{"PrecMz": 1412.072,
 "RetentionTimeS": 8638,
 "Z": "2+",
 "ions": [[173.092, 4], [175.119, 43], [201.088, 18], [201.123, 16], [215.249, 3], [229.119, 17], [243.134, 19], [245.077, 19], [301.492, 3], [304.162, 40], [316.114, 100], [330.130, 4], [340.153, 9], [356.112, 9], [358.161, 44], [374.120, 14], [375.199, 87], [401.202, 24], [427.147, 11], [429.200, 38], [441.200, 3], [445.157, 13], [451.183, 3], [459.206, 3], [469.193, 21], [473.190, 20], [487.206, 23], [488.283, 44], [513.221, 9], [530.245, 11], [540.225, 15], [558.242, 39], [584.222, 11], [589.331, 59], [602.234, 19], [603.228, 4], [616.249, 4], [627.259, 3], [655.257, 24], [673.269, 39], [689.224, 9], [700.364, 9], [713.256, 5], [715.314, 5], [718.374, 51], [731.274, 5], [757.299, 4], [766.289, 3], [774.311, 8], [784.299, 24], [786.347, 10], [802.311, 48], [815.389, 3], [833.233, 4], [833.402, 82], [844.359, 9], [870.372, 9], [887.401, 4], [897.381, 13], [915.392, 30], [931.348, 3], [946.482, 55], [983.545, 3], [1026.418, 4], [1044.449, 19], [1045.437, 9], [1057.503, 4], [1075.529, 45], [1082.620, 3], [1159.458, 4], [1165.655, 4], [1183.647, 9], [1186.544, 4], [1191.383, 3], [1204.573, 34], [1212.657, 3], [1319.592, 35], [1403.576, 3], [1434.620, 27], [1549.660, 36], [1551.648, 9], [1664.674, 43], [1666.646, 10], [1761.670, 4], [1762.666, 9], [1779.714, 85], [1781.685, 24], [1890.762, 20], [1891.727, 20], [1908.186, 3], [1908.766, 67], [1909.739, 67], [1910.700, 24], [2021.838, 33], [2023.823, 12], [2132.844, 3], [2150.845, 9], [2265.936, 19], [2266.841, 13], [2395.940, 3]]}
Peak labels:
mz,ion
175.12,y1+
304.16,y2+
375.20,y3+
488.28,y4+
589.33,y5+
718.37,y6+
833.40,y7+
946.48,y8+
1075.53,y9+
1204.57,y10+
1319.59,y11+
1434.62,y12+
1549.66,y13+
1664.67,y14+
1779.71,y15+
1908.77,y16+
2021.84,y17+
2150.85,y18+
2265.94,y19+
201.09,b2+
316.11,b3+
429.20,b4+
558.24,b5+
673.27,b6+
802.31,b7+
915.39,b8+
1044.45,b9+
1159.46,b10+
700.36,y6-H2O+
815.39,y7-H2O+
1057.50,y9-H2O+
1186.54,y10-H2O+
1761.67,y15-H2O+
1762.67,y15-NH3+
1890.76,y16-H2O+
1891.73,y16-NH3+
2132.84,y18-H2O+
540.23,b5-H2O+
655.26,b6-H2O+
784.30,b7-H2O+
897.38,b8-H2O+
1026.42,b9-H2O+
173.09,a2+
401.20,a4+
530.25,a5+
887.40,a8+
1403.58,prec-NH3++
201.12,internal DL-CO
229.12,internal DL
243.13,internal LE
245.08,internal ED
340.15,internal EDL-H2O
356.11,internal EDE-H2O
358.16,internal EDL
374.12,internal EDE
459.21,internal LDET
473.19,internal DLED
487.21,internal EDLE
Best match: AEDLEDELEDDDDDEELDETLAER, probability 99%
Modified residues: none
Molecular formula: C112H171N27O58
Backbone bonds with an ion: 22 of 23
Protein's organism: Gallus gallus
Residues the ladder does not order: A1-E2

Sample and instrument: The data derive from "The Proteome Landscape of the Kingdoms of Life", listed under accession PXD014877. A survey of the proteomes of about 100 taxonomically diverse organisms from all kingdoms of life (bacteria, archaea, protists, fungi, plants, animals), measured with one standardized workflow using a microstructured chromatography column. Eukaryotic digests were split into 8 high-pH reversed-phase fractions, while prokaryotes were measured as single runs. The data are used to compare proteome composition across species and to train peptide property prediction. Sample conditions: organism: Gallus gallus; fraction: high-pH fraction 7. Protein digestion was performed with trypsin. MS/MS on Q Exactive, fragmentation by HCD.